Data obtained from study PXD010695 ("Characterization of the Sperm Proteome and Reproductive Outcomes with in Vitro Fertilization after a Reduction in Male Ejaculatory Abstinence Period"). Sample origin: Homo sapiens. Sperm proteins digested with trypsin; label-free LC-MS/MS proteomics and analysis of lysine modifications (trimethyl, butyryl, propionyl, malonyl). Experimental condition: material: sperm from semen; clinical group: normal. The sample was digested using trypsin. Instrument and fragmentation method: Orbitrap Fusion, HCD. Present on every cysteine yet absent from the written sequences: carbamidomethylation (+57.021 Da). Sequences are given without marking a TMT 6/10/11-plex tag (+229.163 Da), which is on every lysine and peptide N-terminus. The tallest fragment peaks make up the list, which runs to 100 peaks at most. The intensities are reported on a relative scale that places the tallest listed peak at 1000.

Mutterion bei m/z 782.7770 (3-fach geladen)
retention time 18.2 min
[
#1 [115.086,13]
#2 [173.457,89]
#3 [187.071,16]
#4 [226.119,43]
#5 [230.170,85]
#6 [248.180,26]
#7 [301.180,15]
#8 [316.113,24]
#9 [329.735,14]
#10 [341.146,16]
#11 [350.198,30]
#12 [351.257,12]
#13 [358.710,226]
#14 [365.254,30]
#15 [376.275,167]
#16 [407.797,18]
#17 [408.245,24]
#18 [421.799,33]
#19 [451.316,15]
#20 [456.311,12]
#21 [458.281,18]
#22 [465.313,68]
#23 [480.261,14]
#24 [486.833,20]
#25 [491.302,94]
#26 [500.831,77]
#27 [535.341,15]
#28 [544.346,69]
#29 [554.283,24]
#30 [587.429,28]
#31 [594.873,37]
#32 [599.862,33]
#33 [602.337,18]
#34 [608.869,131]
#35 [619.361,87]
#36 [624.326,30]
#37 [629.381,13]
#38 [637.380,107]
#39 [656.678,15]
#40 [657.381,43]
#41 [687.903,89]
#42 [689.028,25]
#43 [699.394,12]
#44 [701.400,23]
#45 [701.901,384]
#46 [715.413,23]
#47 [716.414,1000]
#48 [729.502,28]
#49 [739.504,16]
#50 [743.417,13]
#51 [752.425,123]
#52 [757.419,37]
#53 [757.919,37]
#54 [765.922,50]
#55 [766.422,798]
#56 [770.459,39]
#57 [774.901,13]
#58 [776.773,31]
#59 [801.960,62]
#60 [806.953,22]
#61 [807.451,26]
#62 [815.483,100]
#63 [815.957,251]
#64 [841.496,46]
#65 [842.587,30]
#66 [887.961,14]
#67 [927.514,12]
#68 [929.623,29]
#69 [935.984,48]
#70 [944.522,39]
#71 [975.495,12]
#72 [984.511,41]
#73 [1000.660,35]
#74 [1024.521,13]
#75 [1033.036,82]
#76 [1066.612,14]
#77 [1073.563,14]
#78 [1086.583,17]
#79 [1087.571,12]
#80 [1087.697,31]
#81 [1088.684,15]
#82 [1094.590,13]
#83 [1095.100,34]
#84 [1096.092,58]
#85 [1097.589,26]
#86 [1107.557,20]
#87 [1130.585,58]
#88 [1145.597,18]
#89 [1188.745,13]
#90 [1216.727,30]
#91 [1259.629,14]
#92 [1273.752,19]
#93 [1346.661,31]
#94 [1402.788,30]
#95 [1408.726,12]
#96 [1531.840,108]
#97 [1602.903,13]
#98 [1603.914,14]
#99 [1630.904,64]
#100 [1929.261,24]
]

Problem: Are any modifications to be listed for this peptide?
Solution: No reportable modification.

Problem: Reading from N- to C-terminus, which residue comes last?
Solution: It is lysine (K).

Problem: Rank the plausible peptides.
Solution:
* KAALSASEGEEVPQDK - 99%

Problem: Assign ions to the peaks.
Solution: 187.071 = EG internal | 226.119 = PQ internal | 230.170 = tag ion | 301.180 = y3-H2O(2+) | 316.113 = EGE internal | 329.735 = b2(2+) | 341.146 = PQD internal | 350.198 = y4-NH3(2+) | 358.710 = y4(2+) | 365.254 = b3(2+) | 376.275 = y1 | 408.245 = y5(2+) | 421.799 = b4(2+) | 456.311 = b5-H2O(2+) | 465.313 = b5(2+) | 491.302 = y2 | 500.831 = b6(2+) | 535.341 = b7-H2O(2+) | 544.346 = b7(2+) | 587.429 = b1 | 599.862 = b8-H2O(2+) | 602.337 = y3-NH3 | 608.869 = b8(2+) | 619.361 = y3 | 637.380 = b9(2+) | 699.394 = y4-NH3 | 701.901 = b10(2+) | 716.414 = y4 | 729.502 = b3 | 757.419 = b11-H2O(2+) | 757.919 = b11-H2O(2+) isotope | 766.422 = b11(2+) | 776.773 = precursor-H2O(3+) | 806.953 = b12-H2O(2+) | 807.451 = b12-H2O(2+) isotope | 815.483 = y5 | 815.957 = b12(2+) | 842.587 = b4 | 929.623 = b5 | 944.522 = y6 | 1000.660 = b6 | 1073.563 = y7 | 1087.697 = b7 | 1130.585 = y8 | 1216.727 = b8 | 1259.629 = y9 | 1273.752 = b9 | 1346.661 = y10 | 1402.788 = b10 | 1531.840 = b11 | 1602.903 = a12 | 1603.914 = a12 isotope | 1630.904 = b12